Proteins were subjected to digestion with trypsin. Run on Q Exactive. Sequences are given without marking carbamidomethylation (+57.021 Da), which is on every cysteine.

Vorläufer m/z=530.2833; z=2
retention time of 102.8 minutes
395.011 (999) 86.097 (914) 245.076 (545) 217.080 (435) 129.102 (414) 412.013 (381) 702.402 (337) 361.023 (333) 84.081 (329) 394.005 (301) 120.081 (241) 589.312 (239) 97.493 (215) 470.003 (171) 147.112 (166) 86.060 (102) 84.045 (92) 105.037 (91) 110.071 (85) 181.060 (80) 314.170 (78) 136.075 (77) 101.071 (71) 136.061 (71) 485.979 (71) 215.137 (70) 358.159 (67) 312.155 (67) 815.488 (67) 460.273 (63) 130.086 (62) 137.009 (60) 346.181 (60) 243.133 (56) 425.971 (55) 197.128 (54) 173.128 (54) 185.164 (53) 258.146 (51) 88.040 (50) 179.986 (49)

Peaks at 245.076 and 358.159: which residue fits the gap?
The gap equals 113.083 and corresponds to leucine or isoleucine (L/I), which has a residue mass of 113.084.

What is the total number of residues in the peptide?
9 residues in total.

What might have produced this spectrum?
DELIEALEK
Match probability: 99%

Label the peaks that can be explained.
86.10: immonium L/I | 245.08: b2 | 217.08: a2 | 129.10: y1-18 | 702.40: y6 | 84.08: immonium K-17 | 589.31: y5 | 147.11: y1 | 84.05: immonium E-18 | 314.17: internal IEA | 358.16: b3 | 815.49: y7 | 460.27: y4 | 130.09: y1-17 | 258.15: y2-18 | 88.04: a1